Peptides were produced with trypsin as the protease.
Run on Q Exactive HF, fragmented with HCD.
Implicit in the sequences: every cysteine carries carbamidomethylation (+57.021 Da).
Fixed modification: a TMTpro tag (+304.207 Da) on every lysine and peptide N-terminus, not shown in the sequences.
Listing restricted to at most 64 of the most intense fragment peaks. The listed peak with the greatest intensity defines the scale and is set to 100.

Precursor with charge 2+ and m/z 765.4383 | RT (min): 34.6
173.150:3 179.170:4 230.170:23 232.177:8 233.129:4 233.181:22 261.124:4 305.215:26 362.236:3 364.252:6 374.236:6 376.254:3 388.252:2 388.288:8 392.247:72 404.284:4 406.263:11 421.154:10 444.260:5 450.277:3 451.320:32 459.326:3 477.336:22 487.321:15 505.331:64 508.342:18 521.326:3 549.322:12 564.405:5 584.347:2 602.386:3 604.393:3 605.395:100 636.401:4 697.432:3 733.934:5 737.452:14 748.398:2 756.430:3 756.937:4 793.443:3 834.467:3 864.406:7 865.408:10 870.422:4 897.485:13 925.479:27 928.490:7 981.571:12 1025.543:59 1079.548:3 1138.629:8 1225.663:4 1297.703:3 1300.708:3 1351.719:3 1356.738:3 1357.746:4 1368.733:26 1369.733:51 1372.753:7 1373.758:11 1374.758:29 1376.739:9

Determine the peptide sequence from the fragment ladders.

Precursor m/z = 765.4383, charge = 2+, neutral mass = 1528.862 Da.

y ions in order from the C-terminus, measured from water plus a proton (19.018):
y1 451.320: +432.302 = K(+304.21)
y2 508.342: +57.022 = G
y3 605.395: +97.053 = P
y5 928.490: +323.095 = a mass that would fit C(+57.02) + Y
y6 1025.543: +97.053 = P
y7 1138.629: +113.086 = L/I
MH+ - last y ion: 391.24 = S with the terminal +304.21

b ions, from the N-terminus, starting at a proton (1.007):
b1 392.247: +391.240 = S with the terminal +304.21
b2 505.331: +113.084 = L/I
b3 602.386: +97.055 = P
b5 925.479: +323.093 = a mass that would fit C(+57.02) + Y
b7 1079.548: +154.069 = a mass that would fit G + P
Delta mass, final b ion to full peptide (MH+ minus water): 432.31 = K(+304.21)

So far the sequence reads SLP<323.093>PGK, with masses in place of the unread parts. L = Leu or Ile.

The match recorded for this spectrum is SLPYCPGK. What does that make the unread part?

Gap 323.093 -> YC[+57.0215] (323.094)
Its calculated mass is 1528.857 Da, and the precursor gives 1528.862.

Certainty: confident, 99%
Marked peaks:
605.395	y3
392.247	b1
505.331	b2
1025.543	y6
451.320	y1
925.479	b5
305.215	whole tag
477.336	a2
508.342	y2
487.321	b2-H2O
897.485	a5
421.154	int PYC
1138.629	y7
928.490	y5
364.252	a1
756.937	prec-H2O++ 13C
261.124	int PY
233.129	int PY-CO
602.386	b3
756.430	prec-H2O++
1079.548	b7
748.398	y4-NH3